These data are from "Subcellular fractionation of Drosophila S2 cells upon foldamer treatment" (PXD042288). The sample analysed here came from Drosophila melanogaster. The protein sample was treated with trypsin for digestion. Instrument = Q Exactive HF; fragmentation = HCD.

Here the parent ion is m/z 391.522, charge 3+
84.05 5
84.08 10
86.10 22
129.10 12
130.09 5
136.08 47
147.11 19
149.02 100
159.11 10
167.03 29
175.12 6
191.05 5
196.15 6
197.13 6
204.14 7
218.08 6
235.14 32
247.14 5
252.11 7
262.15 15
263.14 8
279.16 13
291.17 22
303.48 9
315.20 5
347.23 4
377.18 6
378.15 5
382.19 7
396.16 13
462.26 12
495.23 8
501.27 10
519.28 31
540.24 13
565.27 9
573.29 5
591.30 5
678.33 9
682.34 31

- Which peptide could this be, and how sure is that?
  NHSGVSEDSLK 0.99

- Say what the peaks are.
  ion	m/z
Imm-L/I	86.10
y1	147.11
b4	396.16
y1-H2O	129.10
y4	462.26
Imm-K-NH3	84.08
y6	678.33
b5	495.23
b2	252.11
y5-H2O	573.29
y1-NH3	130.09
y5	591.30
Imm-E-H2O	84.05
b4-H2O	378.15
y3	347.23

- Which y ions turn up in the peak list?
  y1, y3, y4, y5 and y6.

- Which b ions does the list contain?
  b2, b4 and b5.

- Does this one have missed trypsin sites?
  Missed sites: 0.